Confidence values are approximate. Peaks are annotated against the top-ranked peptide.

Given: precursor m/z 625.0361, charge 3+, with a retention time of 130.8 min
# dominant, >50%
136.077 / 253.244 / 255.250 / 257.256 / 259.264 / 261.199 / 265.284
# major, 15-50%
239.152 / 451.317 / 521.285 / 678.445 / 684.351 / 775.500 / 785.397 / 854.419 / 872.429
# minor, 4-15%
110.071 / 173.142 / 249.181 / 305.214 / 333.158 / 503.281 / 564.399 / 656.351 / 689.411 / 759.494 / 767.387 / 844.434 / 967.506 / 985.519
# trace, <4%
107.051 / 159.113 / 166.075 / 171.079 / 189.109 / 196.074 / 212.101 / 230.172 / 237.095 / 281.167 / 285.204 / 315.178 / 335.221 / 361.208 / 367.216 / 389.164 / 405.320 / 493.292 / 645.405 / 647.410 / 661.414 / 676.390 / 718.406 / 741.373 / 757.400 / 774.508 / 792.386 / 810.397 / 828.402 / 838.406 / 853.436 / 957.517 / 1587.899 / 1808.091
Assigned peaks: 451.317: y1; 564.399: y2; 678.445: y3; 775.500: y4; 521.285: b2; 684.351: b3; 785.397: b4; 872.429: b5; 985.519: b6; 661.414: y3-NH3; 503.281: b2-H2O; 767.387: b4-H2O; 854.419: b5-H2O; 967.506: b6-H2O; 493.292: a2; 656.351: a3; 757.400: a4; 844.434: a5; 957.517: a6; 136.077: imm(Y); 305.214: cleaved tag
Putative peptide: (+304.21)-SEYTSLIPNLK(+304.21) (very strong)
Formula: C73[13C]14H143N15[15N]4O25
Monoisotopic mass: 1872.0854 Da
Mass error: +0.6 ppm
Matched intensity: 34%
Bond coverage: 9 of 10
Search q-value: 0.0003

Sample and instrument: In terms of species, the sample is from Cricetulus griseus. Conditions of this sample: run type: fraction series; strain: CHO-K1 GS; material: cells; extract: tryptic peptides, high pH reversed-phase fraction; fraction: fraction 3. Enzyme: trypsin. Spectra were acquired on timsTOF Pro.